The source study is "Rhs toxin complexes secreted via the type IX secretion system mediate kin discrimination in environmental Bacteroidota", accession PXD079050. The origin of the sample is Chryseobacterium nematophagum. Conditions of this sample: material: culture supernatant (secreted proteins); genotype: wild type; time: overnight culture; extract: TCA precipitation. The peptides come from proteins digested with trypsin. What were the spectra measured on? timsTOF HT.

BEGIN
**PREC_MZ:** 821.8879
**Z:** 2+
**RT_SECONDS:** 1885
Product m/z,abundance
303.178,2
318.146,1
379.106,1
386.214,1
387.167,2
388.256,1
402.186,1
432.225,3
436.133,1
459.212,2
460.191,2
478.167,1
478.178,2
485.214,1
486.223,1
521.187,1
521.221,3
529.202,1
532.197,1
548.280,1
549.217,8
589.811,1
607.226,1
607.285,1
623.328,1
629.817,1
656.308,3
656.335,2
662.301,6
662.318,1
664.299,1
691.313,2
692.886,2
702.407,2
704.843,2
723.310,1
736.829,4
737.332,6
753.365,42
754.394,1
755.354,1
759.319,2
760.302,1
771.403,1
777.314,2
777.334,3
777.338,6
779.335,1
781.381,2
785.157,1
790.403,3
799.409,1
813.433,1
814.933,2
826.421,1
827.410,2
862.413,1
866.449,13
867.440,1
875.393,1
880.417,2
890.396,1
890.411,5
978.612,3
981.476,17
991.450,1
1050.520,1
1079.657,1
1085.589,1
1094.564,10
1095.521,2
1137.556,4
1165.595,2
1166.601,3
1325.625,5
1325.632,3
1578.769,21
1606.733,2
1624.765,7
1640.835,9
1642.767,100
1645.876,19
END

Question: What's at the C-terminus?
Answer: Arginine (R).

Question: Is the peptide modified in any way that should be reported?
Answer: Yes, record oxidation on M3 and carbamidomethylation on C4.

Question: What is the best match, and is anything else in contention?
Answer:
- GLM[Oxidation]C[Carbamidomethyl]AIDLPSHEQR [99%]

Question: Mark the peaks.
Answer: 303.178 [y2+], 432.225 [y3+], 656.308 [y5+], 753.365 [y6+], 866.449 [y7+], 981.476 [y8+], 1094.564 [y9+], 1165.595 [y10+], 1325.625 [y11+], 736.829 [y12++], 318.146 [b3+], 478.178 [b4+], 549.217 [b5+], 662.301 [b6+], 777.334 [b7+], 890.411 [b8+], 759.319 [b7-H2O+], 521.221 [a5+], 862.413 [a8+], 1642.767 [prec+], 737.332 [y12++ isotope]

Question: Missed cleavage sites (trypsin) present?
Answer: Missed cleavages: none.

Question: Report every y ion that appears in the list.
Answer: y2, y3, y5, y6, y7, y8, y9, y10, y11 and y12.